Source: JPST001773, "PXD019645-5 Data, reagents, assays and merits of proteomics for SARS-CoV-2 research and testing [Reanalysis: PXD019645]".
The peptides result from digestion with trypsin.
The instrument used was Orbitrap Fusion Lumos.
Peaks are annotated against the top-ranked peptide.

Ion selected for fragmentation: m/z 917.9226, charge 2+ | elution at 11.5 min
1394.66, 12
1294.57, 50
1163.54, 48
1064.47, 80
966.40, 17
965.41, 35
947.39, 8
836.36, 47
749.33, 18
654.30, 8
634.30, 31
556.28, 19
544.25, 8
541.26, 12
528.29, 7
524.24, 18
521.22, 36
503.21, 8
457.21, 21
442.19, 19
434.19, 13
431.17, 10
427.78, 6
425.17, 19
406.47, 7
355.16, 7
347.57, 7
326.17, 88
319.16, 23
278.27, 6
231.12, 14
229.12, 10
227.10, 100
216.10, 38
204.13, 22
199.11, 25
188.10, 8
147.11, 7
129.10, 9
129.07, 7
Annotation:
y(1)-H2O: 129.10
y(1): 147.11
a(2): 188.10
int(PE-CO): 199.11
y(2): 204.13
b(2): 216.10
int(PE): 227.10
int(EV): 229.12
int(VM): 231.12
y(3): 319.16
int(PEV): 326.17
b(4)-NH3: 425.17
int(VESD): 431.17
y(4): 434.19
b(4): 442.19
int(PEVM): 457.21
y(5)-H2O: 503.21
y(5): 521.22
b(5)-NH3: 524.24
b(5): 541.26
int(PEVMV): 556.28
y(6): 634.30
b(6)-H2O: 654.30
y(7): 749.33
y(8): 836.36
y(9)-H2O: 947.39
y(9): 965.41
y(10): 1064.47
y(11): 1163.54
y(12): 1294.57
Top hit: TNPEVMVVESDLSDDGK [almost certain]
PTMs: none; Formula: C75H123N19O32S; Monoisotopic mass: 1833.8302 Da; Mass error: +0.2 ppm; Bond coverage: 14 of 16; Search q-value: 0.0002; Precursor neutral mass: 1833.831 Da